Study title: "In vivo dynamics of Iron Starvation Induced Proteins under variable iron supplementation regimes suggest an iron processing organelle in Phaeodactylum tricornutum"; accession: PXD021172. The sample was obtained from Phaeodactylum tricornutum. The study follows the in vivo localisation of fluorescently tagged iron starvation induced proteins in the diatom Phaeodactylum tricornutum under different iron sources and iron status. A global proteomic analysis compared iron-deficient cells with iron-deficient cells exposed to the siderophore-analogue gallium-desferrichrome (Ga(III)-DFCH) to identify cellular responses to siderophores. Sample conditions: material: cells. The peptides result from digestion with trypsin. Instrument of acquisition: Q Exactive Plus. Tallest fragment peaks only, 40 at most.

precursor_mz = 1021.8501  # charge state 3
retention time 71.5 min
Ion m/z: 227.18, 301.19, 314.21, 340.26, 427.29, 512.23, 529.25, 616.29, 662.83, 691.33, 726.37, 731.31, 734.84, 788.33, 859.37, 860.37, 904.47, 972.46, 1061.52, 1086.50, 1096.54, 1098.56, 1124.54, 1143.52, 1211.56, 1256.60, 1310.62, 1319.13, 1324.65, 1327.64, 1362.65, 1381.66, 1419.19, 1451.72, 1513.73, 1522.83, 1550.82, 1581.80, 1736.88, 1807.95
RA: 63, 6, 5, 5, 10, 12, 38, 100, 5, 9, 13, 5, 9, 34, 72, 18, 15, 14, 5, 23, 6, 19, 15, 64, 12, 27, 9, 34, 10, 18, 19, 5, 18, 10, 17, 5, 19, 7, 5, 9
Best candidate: LLLSPNDDVREQAVWALGNIAGDSPPC(+57.02)R
P(correct): 99%
Mods: carbamidomethylation on C27; Molecular formula: C132H211N39O43S; Calculated mass: 3062.5244 Da; Error: +1.3 ppm; Matched intensity: 85%; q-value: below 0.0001
Interpreted peaks: y4 529.25, y5 616.29, y6 731.31, y7 788.33, y8 859.37, y9 972.46, y10 1086.50, y11 1143.52, y12 1256.60, y13 1327.64, y14 1513.73, y20++ 1098.56, y24++ 1319.13, y25++ 1362.65, y26++ 1419.19, b2 227.18, b3 340.26, b4 427.29, b13++ 726.37, b14 1550.82, b15 1736.88, b16 1807.95, b16++ 904.47, y4-NH3 512.23, y13-NH3 1310.62, int LLS 314.21